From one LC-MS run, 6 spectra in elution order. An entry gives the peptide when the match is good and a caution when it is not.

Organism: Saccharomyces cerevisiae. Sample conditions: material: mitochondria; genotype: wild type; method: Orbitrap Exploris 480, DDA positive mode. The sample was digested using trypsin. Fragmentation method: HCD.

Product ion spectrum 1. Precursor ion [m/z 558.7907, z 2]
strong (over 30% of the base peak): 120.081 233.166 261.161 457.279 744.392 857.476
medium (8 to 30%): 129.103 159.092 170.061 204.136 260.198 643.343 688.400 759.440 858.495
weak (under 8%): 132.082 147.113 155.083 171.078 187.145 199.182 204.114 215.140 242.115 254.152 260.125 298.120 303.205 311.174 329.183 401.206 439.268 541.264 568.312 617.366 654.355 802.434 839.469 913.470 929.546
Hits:
#1 WQNLEADIK | 0.90
Precursor error: +5.1 ppm
Matched intensity: 11%
Bonds covered: 4 of 8
From protein: ARS-binding factor 2, mitochondrial (ABF2, Q02486)
Observed mass: 1115.567 Da
Peak labels:
* 129.10 = y1-18
* 147.11 = y1
* 159.09 = imm W
* 260.20 = y2
* 298.12 = b2-17
* 688.40 = y6
* 802.43 = y7
* 913.47 = y8-17
Likely also present: FIITGEPGVGK/2 at m/z 559.32, with y2 204.14, b2 261.16, y3 303.21, y5 457.28, y7 643.34, y8 744.39, y9 857.48

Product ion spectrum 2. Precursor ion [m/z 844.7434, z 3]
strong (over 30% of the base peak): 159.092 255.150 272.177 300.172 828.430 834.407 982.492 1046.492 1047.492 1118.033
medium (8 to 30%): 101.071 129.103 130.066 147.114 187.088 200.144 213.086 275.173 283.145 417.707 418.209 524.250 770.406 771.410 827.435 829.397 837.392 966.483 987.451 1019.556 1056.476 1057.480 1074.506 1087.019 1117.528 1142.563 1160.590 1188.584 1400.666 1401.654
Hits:
#1 WLSTDLRDGNQSLPDPM(ox)SVEQK | 0.60
Observed mass: 2531.208 Da
Peak labels:
* 101.07 = imm Q
* 129.10 = y1-18
* 147.11 = y1
* 159.09 = imm W
* 272.18 = a2
* 275.17 = y2
* 300.17 = b2
* 417.71 = y7(2+)
* 770.41 = y7-64
* 834.41 = y7
* 982.49 = y9-64
* 1046.49 = y9

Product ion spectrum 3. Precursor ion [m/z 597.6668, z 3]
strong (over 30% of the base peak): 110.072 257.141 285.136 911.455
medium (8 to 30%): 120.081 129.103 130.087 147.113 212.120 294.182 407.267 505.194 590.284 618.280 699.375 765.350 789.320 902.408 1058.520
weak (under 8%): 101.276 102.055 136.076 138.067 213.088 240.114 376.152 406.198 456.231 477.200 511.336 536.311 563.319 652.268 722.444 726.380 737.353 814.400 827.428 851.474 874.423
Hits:
#1 RLQLPNELTYSTLSR | 0.90
Precursor error: +5.5 ppm
Matched intensity: 6%
Bonds covered: 5 of 14
From protein: Large ribosomal subunit protein mL44 (MRPL3, P36516)
Observed mass: 1789.979 Da
Peak labels:
* 102.06 = imm E
* 136.08 = imm Y
* 511.34 = b4
* 563.32 = y5
* 726.38 = y6
* 827.43 = y7
* 851.47 = b7

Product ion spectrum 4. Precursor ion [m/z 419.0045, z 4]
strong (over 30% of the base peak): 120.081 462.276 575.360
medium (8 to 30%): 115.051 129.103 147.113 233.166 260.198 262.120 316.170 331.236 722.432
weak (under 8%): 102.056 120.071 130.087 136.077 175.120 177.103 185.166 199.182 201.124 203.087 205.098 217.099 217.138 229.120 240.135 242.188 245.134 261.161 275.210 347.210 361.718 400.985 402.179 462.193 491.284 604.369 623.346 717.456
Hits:
#1 VEFEKPLLLLSEKK | 0.90
Precursor error: +4.6 ppm
Matched intensity: 41%
Bonds covered: 6 of 13
From protein: Heat shock protein 60, mitochondrial (HSP60, P19882)
Observed mass: 1671.989 Da
Peak labels:
* 102.06 = imm E
* 120.08 = imm F
* 129.10 = y1-18
* 130.09 = y1-17
* 147.11 = y1
* 201.12 = a2
* 229.12 = b2
* 275.21 = y2
* 491.28 = y4
* 604.37 = y5
* 717.46 = y6

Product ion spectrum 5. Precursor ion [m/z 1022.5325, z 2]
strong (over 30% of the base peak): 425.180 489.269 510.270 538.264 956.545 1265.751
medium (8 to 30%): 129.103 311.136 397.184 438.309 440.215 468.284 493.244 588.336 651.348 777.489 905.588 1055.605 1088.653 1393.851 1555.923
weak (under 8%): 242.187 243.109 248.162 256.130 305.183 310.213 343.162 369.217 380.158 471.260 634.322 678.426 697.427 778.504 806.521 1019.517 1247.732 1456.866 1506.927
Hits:
#1 (pyro)-QTGLGLTQGWSNTNNLKTK | 0.50
Observed mass: 2043.050 Da
Peak labels:
* 129.10 = y1-18
* 248.16 = y2
* 440.22 = b5
* 510.27 = y9(2+)

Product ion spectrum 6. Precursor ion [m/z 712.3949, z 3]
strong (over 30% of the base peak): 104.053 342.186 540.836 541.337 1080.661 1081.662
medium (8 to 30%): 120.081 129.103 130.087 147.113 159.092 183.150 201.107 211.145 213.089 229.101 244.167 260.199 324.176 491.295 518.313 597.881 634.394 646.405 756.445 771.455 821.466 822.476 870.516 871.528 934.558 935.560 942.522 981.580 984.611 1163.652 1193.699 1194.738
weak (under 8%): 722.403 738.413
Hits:
#1 KLNVPGFWPDPATLNQIPK | 0.90
Precursor error: +2.5 ppm
Matched intensity: 18%
Bonds covered: 5 of 18
From protein: Protein PET100, mitochondrial (PET100, P38958)
Observed mass: 2134.163 Da
Peak labels:
* 120.08 = imm F
* 129.10 = y1-18
* 130.09 = y1-17
* 147.11 = y1
* 159.09 = imm W
* 244.17 = y2
* 491.30 = y9(2+)
* 756.45 = b7
* 942.52 = b8
* 981.58 = y9